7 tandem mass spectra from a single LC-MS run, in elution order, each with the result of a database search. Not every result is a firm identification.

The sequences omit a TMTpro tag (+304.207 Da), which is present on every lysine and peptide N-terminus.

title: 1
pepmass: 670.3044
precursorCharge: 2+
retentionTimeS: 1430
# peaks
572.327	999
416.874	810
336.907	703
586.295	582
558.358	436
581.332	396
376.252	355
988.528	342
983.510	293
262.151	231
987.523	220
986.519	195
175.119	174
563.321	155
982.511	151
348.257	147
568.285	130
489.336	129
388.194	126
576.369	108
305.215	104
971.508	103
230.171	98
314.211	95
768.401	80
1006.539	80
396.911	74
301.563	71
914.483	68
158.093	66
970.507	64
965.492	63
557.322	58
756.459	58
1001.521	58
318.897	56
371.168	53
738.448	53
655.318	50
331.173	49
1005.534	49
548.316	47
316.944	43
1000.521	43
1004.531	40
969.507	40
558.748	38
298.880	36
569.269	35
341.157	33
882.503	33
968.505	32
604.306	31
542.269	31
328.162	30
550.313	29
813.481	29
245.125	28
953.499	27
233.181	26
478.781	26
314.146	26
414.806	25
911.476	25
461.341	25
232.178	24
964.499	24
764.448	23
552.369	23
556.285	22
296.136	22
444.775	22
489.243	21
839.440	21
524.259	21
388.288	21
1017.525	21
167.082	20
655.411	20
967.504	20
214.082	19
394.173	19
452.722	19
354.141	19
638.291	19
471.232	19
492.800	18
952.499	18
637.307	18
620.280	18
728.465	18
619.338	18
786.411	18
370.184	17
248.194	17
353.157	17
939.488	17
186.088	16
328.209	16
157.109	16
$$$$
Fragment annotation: y1 +R 175.12, y2 +S 262.15, b1 +A 376.25, b2 +L 489.34, y1-H2O 157.11, y1-NH3 158.09, y2-NH3 245.13, y3-H3PO4 331.17, y4-H3PO4 388.19, y5-H3PO4 489.24, y6-H3PO4 586.30, b3-H3PO4 558.36, b4-H3PO4 655.41, b5-H3PO4 756.46, b6-H3PO4 813.48, a1 348.26, a2 461.34, intact tag 305.22
Candidate: ALS[Phospho]PTGS[Phospho]SR
Estimated probability: 95%
Other contenders: ALS[Phospho]PTGSS[Phospho]R 5%
Same sequence; the site is what is uncertain.

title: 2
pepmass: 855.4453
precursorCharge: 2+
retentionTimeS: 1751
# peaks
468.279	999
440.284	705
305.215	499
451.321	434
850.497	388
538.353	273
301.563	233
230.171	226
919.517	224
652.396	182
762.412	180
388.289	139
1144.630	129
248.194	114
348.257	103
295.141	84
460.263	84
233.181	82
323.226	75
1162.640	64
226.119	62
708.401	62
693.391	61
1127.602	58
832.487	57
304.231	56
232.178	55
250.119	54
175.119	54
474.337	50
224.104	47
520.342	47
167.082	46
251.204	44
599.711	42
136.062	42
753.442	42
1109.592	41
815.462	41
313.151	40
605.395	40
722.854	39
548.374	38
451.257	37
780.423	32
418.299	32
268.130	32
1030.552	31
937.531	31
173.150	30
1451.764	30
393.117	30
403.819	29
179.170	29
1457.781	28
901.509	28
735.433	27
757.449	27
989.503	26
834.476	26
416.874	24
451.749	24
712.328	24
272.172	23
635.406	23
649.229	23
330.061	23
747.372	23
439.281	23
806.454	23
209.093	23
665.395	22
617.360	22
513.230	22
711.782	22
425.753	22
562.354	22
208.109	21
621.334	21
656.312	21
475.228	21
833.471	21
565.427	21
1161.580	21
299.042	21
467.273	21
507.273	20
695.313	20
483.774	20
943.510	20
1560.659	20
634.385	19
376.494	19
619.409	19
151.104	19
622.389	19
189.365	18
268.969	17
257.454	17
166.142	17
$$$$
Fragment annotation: y1 +K 451.32, y2 +S 538.35, y3 +N 652.40, y4 +T 753.44, y5 +P 850.50, y5²⁺ 425.75, b1 +Y 468.28, b3 +PQ 693.39, y2-H2O 520.34, y3-H2O 634.39, y4-H2O 735.43, y5-H2O 832.49, y5-NH3 833.47, y6-H3PO4 919.52, y6-H3PO4²⁺ 460.26, y8-H3PO4 1144.63, b4-H3PO4 762.41, b8-H3PO4 1161.58, a1 440.28, a3 665.40, precursor-H3PO4²⁺ 806.45, internal PQ 226.12, internal PTN-H2O 295.14, internal PTN 313.15, internal PQS[Phospho] 393.12, intact tag 305.22
Candidate: YPQS[Phospho]PTNSK
Estimated probability: 99%

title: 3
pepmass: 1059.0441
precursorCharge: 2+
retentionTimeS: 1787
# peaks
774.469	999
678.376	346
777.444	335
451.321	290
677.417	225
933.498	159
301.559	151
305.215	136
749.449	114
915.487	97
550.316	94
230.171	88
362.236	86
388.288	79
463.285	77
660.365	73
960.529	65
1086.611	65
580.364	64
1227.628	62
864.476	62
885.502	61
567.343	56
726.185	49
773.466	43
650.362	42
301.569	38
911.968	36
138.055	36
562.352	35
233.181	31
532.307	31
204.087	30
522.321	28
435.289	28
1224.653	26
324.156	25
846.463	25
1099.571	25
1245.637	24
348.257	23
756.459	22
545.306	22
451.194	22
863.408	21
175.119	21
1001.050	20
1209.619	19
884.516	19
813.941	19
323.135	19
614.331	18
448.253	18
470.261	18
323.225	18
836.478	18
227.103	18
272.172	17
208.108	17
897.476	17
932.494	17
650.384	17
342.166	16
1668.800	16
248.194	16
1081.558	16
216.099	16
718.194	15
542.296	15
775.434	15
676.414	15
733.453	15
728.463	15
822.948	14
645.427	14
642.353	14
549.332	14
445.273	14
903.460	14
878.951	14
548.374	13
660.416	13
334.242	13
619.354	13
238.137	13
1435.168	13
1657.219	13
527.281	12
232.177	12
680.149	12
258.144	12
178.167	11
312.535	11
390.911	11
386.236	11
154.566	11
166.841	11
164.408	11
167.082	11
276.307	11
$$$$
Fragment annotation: y1 +K 451.32, y2 +E 580.36, y3 +P 677.42, y4 +P 774.47, y7 +PSQ 1086.61, b1 +G 362.24, b2 +T 463.29, b3 +S 550.32, b4 +Q 678.38, b5 +V 777.44, b6 +S 864.48, y2-H2O 562.35, y4-H2O 756.46, y5-H2O 884.52, y5-NH3 885.50, b2-H2O 445.27, b3-H2O 532.31, b4-H2O 660.37, b6-H2O 846.46, b7-H3PO4 933.50, b10-H3PO4 1245.64, a1 334.24, a2 435.29, a3 522.32, a4 650.38, a5 749.45, a6 836.48, internal SQ 216.10, internal PE 227.10, internal PPE 324.16, intact tag 305.22
Candidate: GTSQVSS[Phospho]PSQPPEK
Estimated probability: 98%

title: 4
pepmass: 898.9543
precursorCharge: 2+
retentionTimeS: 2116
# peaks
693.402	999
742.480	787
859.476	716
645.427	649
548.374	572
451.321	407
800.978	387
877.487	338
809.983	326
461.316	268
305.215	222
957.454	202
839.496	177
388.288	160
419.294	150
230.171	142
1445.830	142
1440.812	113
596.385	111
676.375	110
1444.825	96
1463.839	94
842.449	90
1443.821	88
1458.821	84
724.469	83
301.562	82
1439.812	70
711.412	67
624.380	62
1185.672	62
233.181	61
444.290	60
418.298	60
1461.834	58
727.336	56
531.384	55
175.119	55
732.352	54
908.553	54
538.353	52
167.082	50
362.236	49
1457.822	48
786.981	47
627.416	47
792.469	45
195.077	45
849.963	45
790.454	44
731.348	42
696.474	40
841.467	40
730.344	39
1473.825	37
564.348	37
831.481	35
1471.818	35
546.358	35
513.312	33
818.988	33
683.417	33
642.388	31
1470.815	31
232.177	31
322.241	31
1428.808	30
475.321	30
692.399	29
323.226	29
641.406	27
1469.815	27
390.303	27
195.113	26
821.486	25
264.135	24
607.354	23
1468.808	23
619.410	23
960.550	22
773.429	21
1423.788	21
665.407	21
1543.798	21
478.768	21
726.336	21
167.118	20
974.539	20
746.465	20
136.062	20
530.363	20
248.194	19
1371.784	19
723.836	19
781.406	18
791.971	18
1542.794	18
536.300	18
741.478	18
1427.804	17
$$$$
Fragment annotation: y1 +K 451.32, y2 +P 548.37, y3 +P 645.43, y4 +P 742.48, b1 +R 461.32, b2 +Y 624.38, y2-H2O 530.36, y3-H2O 627.42, y4-H2O 724.47, y6-H3PO4 908.55, b2-NH3 607.35, b3-H3PO4 693.40, b4-H3PO4 790.45, b5-H3PO4 957.45, a2 596.39, precursor-H3PO4²⁺ 849.96, internal PP-CO 167.12, internal PP 195.11, intact tag 305.22
Candidate: RYS[Phospho]PS[Phospho]PPPK
Estimated probability: 99%

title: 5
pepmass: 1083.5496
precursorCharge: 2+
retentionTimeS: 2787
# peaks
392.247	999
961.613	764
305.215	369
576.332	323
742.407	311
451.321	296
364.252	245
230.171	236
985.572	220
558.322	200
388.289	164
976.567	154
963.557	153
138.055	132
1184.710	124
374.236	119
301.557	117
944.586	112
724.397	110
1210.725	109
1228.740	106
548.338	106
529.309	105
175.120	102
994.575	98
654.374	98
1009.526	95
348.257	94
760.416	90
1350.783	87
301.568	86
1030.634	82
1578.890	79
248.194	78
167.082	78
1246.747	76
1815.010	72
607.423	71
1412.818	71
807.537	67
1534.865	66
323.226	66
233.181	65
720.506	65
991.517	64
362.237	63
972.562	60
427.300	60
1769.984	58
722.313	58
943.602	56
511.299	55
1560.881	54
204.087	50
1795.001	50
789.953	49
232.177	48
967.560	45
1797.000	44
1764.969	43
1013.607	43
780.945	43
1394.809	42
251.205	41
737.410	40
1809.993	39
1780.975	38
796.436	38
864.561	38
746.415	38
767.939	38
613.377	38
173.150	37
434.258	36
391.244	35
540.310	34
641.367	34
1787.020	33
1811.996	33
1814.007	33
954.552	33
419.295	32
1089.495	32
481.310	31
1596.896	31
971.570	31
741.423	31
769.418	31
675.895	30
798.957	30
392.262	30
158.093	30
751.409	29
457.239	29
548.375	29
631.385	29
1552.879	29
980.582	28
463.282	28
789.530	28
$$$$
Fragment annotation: y1 +K 451.32, y2 +R 607.42, y3 +L 720.51, y4 +S 807.54, y5 +G 864.56, y6 +P 961.61, y4-H2O 789.53, y6-H2O 943.60, y6-NH3 944.59, y7-H3PO4 1030.63, y9-H3PO4 1228.74, y11-H3PO4 1412.82, y13-H3PO4 1596.90, y13-H3PO4²⁺ 798.96, b3-H3PO4 558.32, b5-H3PO4 742.41, internal PGSLR 511.30, intact tag 305.22
Candidate: S[Phospho]PSPSPTS[Phospho]PGSLRK
Estimated probability: 45%
Other contenders: SPSPS[Phospho]PTS[Phospho]PGSLRK 30%; SPS[Phospho]PSPTS[Phospho]PGSLRK 20%
Same sequence; the site is what is uncertain.

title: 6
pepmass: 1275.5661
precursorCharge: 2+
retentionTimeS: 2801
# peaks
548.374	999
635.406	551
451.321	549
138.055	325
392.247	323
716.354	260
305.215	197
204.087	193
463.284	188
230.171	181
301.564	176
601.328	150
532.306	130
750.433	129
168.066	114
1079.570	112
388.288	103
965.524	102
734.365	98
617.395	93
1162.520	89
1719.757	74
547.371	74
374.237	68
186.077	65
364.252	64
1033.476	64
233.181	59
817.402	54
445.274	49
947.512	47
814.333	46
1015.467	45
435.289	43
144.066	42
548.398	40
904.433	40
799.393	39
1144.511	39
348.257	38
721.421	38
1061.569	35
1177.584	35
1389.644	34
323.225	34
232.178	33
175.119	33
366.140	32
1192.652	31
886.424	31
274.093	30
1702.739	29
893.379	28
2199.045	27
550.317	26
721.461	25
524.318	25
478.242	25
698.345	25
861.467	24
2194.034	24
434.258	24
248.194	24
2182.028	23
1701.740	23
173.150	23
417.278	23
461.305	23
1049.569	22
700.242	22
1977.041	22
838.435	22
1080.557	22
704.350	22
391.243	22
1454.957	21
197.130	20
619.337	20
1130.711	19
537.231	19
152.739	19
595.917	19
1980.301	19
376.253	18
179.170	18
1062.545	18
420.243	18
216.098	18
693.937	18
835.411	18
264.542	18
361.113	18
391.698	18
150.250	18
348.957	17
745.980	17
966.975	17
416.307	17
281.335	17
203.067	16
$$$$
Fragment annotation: y1 +K 451.32, y2 +P 548.37, y3 +S 635.41, y4 +D 750.43, y6 +SQ 965.52, y7 +N 1079.57, y8 +L 1192.65, b1 +S 392.25, b2 +A 463.28, b3 +S 550.32, y3-H2O 617.40, y5-NH3 861.47, y6-H2O 947.51, y7-NH3 1062.55, b2-H2O 445.27, b3-H2O 532.31, b4-H3PO4 619.34, b5-H3PO4 734.37, b5-H2O 814.33, b6-H3PO4 835.41, a1 364.25, a2 435.29, internal DS 203.07, internal SQ 216.10, intact tag 305.22
Candidate: SASS[Phospho]DTS[Phospho]EELNSQDSPK
Estimated probability: 60%
Other contenders: SAS[Phospho]SDTS[Phospho]EELNSQDSPK 30%
Same sequence; the site is what is uncertain.

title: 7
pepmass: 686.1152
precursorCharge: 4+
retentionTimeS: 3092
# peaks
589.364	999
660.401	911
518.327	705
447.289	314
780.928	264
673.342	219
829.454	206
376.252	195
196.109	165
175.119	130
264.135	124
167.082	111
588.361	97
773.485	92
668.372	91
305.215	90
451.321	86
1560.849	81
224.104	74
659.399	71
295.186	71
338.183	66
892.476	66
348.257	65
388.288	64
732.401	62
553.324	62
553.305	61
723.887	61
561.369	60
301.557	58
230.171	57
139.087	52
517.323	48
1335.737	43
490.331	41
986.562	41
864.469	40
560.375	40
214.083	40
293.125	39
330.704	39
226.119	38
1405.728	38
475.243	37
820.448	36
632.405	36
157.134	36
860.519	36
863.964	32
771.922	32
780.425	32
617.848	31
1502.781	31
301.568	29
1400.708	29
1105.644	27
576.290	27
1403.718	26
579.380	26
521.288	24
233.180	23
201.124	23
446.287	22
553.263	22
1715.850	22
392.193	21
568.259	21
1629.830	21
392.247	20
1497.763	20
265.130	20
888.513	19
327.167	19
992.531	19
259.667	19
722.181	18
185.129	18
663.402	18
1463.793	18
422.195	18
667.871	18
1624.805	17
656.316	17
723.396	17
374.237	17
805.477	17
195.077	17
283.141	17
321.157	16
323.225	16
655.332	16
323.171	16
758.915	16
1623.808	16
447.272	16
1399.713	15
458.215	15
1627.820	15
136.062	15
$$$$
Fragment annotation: y1 +R 175.12, y2 +Y 338.18, y3 +H 475.24, y4 +T 576.29, y5 +P 673.34, y6 +K 1105.64, y6²⁺ 553.32, y7²⁺ +E 617.85, y8 +T 1335.74, y8²⁺ 668.37, y9 +Q 1463.79, y9²⁺ 732.40, y10 +P 1560.85, y10²⁺ 780.93, y11²⁺ +P 829.45, y11³⁺ 553.31, b1 +A 376.25, b2 +A 447.29, b3 +A 518.33, b4 +A 589.36, b5 +A 660.40, b6 +L 773.49, b7 +S 860.52, y2-NH3 321.16, y3-NH3 458.22, y5-H2O 655.33, y5-NH3 656.32, y9-H2O²⁺ 723.40, y9-NH3²⁺ 723.89, y10-H2O²⁺ 771.92, y11-H2O²⁺ 820.45, y12-H3PO4²⁺ 863.96, y13-H3PO4²⁺ 892.48, y15-H3PO4²⁺ 992.53, b9-H3PO4 986.56, a1 348.26, a3 490.33, a4 561.37, a5 632.41, internal AL-CO 157.13, internal AL 185.13, internal LS 201.12, internal PQ 226.12, internal PPQ 323.17, internal PQT 327.17, internal PPQTE 553.26, internal TEK 663.40, internal PQTEK 888.51, intact tag 305.22, y12-H3PO4²⁺+i 864.47
Candidate: AAAAALSGS[Phospho]PPQTEKPTHYR
Estimated probability: 99%

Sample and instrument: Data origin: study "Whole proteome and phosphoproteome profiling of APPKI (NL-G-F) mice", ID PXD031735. The sample was sourced from Mus musculus. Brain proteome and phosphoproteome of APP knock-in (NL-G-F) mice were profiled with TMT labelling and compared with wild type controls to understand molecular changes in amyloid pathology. Brains lysed, digested, labeled with 16 TMT tags and pooled; basic pH RP fractionation, 95% phosphopeptide enrichment and 5% whole proteome; nano-LC 2.5 h (proteome) or 4 h (phospho) gradient on Q Exactive HF. Conditions of this sample: material: brain. Enzymatic digestion was performed using trypsin. Precursors were fragmented using HCD; instrument: Q Exactive HF.